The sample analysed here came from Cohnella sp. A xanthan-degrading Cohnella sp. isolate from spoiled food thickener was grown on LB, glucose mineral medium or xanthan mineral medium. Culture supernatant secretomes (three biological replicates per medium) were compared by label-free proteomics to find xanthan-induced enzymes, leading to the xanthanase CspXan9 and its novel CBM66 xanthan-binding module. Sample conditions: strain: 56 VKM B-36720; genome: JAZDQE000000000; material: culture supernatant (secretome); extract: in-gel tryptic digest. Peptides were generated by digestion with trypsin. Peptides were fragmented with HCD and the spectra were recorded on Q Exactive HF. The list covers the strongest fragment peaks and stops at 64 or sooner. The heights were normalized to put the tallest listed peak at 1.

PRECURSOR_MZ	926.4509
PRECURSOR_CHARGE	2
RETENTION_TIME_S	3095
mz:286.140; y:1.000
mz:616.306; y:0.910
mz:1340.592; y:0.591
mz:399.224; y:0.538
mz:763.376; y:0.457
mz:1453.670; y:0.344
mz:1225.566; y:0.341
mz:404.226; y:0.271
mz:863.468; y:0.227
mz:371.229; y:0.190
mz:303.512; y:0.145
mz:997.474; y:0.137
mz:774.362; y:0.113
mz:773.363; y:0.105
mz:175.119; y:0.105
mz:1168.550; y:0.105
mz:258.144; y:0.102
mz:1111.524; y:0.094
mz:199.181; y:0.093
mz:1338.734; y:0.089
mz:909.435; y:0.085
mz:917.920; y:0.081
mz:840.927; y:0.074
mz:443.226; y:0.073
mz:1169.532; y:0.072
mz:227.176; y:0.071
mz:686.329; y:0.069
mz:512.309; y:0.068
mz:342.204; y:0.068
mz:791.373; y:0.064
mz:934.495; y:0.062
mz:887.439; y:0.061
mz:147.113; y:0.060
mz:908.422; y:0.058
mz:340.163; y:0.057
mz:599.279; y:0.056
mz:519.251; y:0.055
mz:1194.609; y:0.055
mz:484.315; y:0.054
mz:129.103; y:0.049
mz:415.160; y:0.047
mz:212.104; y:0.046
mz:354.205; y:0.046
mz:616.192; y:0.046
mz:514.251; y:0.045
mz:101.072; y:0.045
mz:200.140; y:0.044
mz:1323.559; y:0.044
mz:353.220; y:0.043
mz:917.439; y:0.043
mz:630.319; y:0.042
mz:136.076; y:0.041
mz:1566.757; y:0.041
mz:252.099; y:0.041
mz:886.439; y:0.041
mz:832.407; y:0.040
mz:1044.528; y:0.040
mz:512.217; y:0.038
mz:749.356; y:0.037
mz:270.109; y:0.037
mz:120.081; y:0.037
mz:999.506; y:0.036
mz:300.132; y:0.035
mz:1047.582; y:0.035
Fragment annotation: 286.140 -> b3, 616.306 -> y5, 1340.592 -> y12, 399.224 -> b4, 763.376 -> y6, 1453.670 -> y13, 1225.566 -> y11, 404.226 -> y3, 371.229 -> a4, 997.474 -> y8, 175.119 -> y1, 1168.550 -> y10, 258.144 -> a3, 1111.524 -> y9, 199.181 -> internal-II-CO, 909.435 -> b10-NH3, 227.176 -> internal-II, 512.309 -> b5, 342.204 -> internal-DII, 908.422 -> y7-H2O, 599.279 -> y5-NH3, 519.251 -> y4, 484.315 -> a5, 101.072 -> immonium Q, 1323.559 -> y12-NH3, 917.439 -> precursor-H2O(2+), 136.076 -> immonium Y, 1566.757 -> y14, 120.081 -> immonium F, 300.132 -> internal-GGNA
ID: GDIIIDGGNAYFPDTQR
Probability: 65%
Other possibilities: GDILIDGGNAYFPDTQR (confidence 30%)
Observed mass: 1850.887 Da